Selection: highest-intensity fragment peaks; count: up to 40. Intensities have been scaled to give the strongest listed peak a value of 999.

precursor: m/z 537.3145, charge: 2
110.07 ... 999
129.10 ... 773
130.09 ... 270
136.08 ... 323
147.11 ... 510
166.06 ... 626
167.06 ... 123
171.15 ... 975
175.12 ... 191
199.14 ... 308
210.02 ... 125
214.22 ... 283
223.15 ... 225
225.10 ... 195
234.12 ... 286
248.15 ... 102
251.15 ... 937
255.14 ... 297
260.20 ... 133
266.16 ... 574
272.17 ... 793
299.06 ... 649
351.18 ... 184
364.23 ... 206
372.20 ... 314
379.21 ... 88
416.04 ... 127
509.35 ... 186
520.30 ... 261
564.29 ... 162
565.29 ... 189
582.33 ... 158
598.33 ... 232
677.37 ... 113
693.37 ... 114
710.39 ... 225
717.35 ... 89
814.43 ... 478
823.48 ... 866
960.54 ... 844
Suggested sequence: IHLQHNALK 99%
Mods: none
Elemental formula: C48H80N16O12
Calculated monoisotopic mass: 1072.6142 Da
Intensity explained: 49%
Cleavages seen: 7 of 8
Protein match: Lumican (lum.S, A0A974DB16)
Specificity: one end was not made by the enzyme
Residues the ladder does not order: H5-N6
Ion assignments: {"110.07": "imm H", "129.10": "y1-H2O", "130.09": "y1-NH3", "147.11": "y1", "223.15": "a2", "251.15": "b2", "260.20": "y2", "364.23": "b3", "372.20": "b6²⁺", "379.21": "internal-HLQ", "582.33": "y5", "693.37": "y6-NH3", "710.39": "y6", "814.43": "b7", "823.48": "y7", "960.54": "y8"}

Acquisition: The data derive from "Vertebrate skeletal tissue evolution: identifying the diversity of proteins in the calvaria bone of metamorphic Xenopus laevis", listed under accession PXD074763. The biological source of the sample is Xenopus laevis. The sample: material: calvaria bone (frontoparietal); time: stage NF60 (metamorphic tadpole). Enzymatic digestion was performed using trypsin. Source instrument: Q Exactive HF-X. Charge deconvolution was applied to those fragments whose charge was readable.